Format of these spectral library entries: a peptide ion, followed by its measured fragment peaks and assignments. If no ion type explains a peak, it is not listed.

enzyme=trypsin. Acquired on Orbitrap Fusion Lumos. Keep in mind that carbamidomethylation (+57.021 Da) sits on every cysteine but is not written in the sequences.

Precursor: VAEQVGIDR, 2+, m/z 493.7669
102.054 50 E immonium
129.102 822 internal-VG-CO
143.118 378 a2
157.097 219 internal-VG
171.113 400 b2
173.092 37 internal-AE-CO
175.119 297 y1
201.087 99 internal-AE
228.134 167 internal-QV
240.097 180 internal-EQ-H2O
258.107 110 internal-EQ
273.119 33 y2-NH3
290.144 132 y2
300.155 100 b3
329.144 89 internal-AEQ
403.229 48 y3
428.214 135 b4
460.251 999 y4
559.319 647 y5
669.367 121 y6-H2O
670.354 150 y6-NH3
687.377 563 y6
798.405 152 y7-H2O
816.420 833 y7
870.431 32 y8-NH3
887.455 599 y8
How sure: 99%

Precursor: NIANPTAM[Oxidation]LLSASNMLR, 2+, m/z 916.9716
171.112 46 internal-PT-CO
175.119 137 y1
199.107 56 internal-PT
200.139 817 a2
211.108 74 b2-NH3
212.102 41 internal-NP
228.134 486 b2
281.160 56 b3-H2O
299.171 299 b3
413.216 50 b4
417.177 68 internal-PTAM[Oxidation]
510.263 109 b5
620.319 132 y5
691.358 237 y6
778.385 521 y7
891.467 489 y8
1004.552 380 y9
1158.625 308 y11-CH4SO
1222.625 160 y11
1356.729 999 y13-CH4SO
1420.728 532 y13
1541.810 109 y15-CH4SO
How sure: 99%

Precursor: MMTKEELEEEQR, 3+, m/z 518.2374
102.054 195 E immonium
104.053 567 M immonium
175.118 286 y1
212.138 103 internal-TK-H2O
230.149 250 internal-TK
235.093 461 a2
263.087 213 b2
303.176 370 y2
359.194 131 internal-TKE
432.221 311 y3
561.261 866 y4
672.301 237 y5-H2O
690.307 773 y5
702.825 136 y11-NH3 2+
750.315 217 b6
803.391 390 y6
932.431 649 y7
1043.458 166 y8-H2O
1061.474 999 y8
1189.569 559 y9
1290.620 583 y10
1421.667 404 y11
How sure: 99%

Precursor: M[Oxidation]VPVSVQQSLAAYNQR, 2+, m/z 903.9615
159.112 49 internal-VS-CO
169.133 563 internal-VP-CO
175.119 143 y1
187.107 62 internal-VS
197.128 274 internal-VP
219.116 946 a2
247.111 240 b2
257.124 52 internal-QQ
266.150 206 internal-PVS-H2O
284.160 449 internal-PVS
344.164 85 b3
383.229 87 internal-VPVS
400.194 54 y3-NH3
417.222 107 y3
443.232 76 b4
511.291 102 internal-PVSVQ
580.283 186 y4
651.321 337 y5
722.358 412 y6
835.440 268 y7
922.469 620 y8
1033.516 74 y9-NH3
1050.528 596 y9
1160.575 125 y10-H2O
1161.556 145 y10-NH3
1178.588 999 y10
1277.660 358 y11
1347.664 61 y12-NH3
1364.688 976 y12
1542.814 62 y14-H2O
1560.805 962 y14
How sure: 99%